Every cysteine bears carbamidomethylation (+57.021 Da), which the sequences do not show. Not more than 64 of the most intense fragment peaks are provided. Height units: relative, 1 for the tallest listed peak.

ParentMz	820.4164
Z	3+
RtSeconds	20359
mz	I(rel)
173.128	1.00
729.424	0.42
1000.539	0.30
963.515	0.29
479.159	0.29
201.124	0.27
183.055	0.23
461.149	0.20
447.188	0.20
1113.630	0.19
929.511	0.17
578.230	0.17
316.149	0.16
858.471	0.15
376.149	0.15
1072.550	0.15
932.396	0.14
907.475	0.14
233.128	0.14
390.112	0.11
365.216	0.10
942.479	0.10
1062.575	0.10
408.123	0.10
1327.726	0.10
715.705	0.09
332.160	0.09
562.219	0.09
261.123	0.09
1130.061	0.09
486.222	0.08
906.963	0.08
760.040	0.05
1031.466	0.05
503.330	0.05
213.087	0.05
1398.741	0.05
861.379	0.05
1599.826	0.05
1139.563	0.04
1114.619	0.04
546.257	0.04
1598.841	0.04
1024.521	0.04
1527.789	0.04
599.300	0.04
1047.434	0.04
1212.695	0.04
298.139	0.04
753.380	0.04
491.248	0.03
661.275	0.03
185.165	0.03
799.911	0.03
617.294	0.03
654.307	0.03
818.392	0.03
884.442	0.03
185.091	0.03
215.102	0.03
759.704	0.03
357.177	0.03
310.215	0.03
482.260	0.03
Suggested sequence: TVDPYADVAEADVIAAEPESIRK
P(correct): 99%
Calculated mass: 2458.2227 Da
Error: +1.9 ppm
Backbone bonds with an ion: 15 of 22
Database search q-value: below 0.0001
From protein: Clathrin light chain (TRIADDRAFT_63622, B3RNA5)
Measured neutral mass: 2458.227 Da
Assigned peaks: a2 = 173.13 | DP-CO internal = 185.09 | b2 = 201.12 | DP internal = 213.09 | VD internal = 215.10 | PY-CO internal = 233.13 | PY internal = 261.12 | b3-H2O = 298.14 | b3 = 316.15 | PYA internal = 332.16 | ADVA internal = 357.18 | y6^2 = 365.22 | DPY internal = 376.15 | DPYA internal = 447.19 | y4 = 503.33 | PYADV internal = 546.26 | PYADVA internal = 617.29 | y6 = 729.42 | y15^2 = 799.91 | y7 = 858.47 | y17^2 = 906.96 | y8 = 929.51 | y18^2 = 942.48 | y9 = 1000.54 | y20^2 = 1072.55 | y10 = 1113.63 | y21^2 = 1130.06 | y11 = 1212.70 | y12 = 1327.73 | y13 = 1398.74 | y14 = 1527.79 | y15 = 1598.84

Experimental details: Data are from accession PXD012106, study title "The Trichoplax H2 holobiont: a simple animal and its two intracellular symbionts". The sample was obtained from Trichoplax sp. H2. Recorded for this sample: material: whole animals. The sample was digested using trypsin. Instrument and fragmentation method: Q Exactive, HCD.